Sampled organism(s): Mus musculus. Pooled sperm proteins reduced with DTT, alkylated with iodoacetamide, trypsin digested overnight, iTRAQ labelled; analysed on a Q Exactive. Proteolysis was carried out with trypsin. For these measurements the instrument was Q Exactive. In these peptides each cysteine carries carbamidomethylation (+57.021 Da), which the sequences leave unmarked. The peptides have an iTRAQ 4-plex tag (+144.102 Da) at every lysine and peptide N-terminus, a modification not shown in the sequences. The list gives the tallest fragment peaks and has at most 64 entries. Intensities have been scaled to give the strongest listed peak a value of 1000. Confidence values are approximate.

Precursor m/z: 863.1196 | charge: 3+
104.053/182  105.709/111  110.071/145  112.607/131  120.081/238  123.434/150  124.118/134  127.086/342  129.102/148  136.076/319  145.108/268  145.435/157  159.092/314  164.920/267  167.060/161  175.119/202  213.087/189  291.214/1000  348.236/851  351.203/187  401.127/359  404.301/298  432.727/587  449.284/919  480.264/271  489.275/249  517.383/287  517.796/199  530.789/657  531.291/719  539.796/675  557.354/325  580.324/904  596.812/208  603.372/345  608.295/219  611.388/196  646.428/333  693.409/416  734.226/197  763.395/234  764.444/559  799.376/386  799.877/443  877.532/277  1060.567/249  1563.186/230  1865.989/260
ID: KADCTITMADSDLLALMTGK
Reliability: near certain
Mods: only the fixed ones; Elemental formula: C101[13C]9H191N26[15N]3O35S3; Error: -2.4 ppm; Intensity explained: 62%; Bonds covered: 13 of 19; Precursor neutral mass: 2586.337 Da; Residues whose order the peaks leave open: K1-D3, M8-D12
Ions assigned:
104.053/182[Imm-M]  105.709/111[unknown]  110.071/145[unknown]  112.607/131[unknown]  120.081/238[unknown]  123.434/150[unknown]  124.118/134[unknown]  127.086/342[unknown]  129.102/148[unknown]  136.076/319[unknown]  145.108/268[whole tag]  145.435/157[unknown]  159.092/314[unknown]  164.920/267[unknown]  167.060/161[unknown]  175.119/202[unknown]  213.087/189[unknown]  291.214/1000[y(1)]  348.236/851[y(2)]  351.203/187[unknown]  401.127/359[unknown]  404.301/298[unknown]  432.727/587[b(5)^2+]  449.284/919[y(3)]  480.264/271[b(6)-18^2+]  489.275/249[b(6)^2+]  517.383/287[unknown]  517.796/199[unknown]  530.789/657[b(7)-18^2+]  531.291/719[b(7)-18^2+ M+1]  539.796/675[b(7)^2+]  557.354/325[unknown]  580.324/904[y(4)]  596.812/208[unknown]  603.372/345[b(3)]  608.295/219[unknown]  611.388/196[unknown]  646.428/333[unknown]  693.409/416[y(5)]  734.226/197[unknown]  763.395/234[b(4)]  764.444/559[y(6)]  799.376/386[b(12)^2+]  799.877/443[b(12)^2+ M+1]  877.532/277[y(7)]  1060.567/249[b(7)-18]  1563.186/230[unknown]  1865.989/260[unknown]